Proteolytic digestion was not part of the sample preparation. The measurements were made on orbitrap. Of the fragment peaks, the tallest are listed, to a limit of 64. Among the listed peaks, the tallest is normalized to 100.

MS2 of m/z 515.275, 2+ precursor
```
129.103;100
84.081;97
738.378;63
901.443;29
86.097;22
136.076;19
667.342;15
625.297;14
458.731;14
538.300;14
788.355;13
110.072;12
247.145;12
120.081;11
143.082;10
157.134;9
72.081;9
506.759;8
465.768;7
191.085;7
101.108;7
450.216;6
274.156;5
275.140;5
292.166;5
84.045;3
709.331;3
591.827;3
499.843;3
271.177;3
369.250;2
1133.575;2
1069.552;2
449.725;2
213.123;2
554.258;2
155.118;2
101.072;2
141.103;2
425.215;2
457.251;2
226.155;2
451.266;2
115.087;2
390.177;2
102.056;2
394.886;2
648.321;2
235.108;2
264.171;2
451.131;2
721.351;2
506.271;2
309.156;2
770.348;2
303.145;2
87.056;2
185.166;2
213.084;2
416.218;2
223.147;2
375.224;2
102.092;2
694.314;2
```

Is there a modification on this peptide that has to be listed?
None.

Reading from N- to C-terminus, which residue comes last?
It is leucine or isoleucine (L/I).

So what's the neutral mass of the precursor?
1028.535 Da; that is (m/z − 1.00728) times 2.

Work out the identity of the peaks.
451.266: y3
538.300: y4
667.342: y5
738.378: y6
901.443: y7
292.166: b2
449.725: b7++
271.177: y2-NH3
721.351: y6-NH3
274.156: b2-H2O
275.140: b2-NH3
101.108: a1
264.171: a2
506.271: parent-H2O++
506.759: parent-NH3++
84.045: immonium E-H2O
84.081: immonium K-NH3
86.097: immonium L/I
102.056: immonium E
136.076: immonium Y

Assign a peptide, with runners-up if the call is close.
1) KYAESYRI - confident, 99%

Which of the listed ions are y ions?
y3, y4, y5, y6 and y7.

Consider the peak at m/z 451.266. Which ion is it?
The annotation at m/z 451.266 is y3, which stands for the last 3 residues (YRI), charge 1+.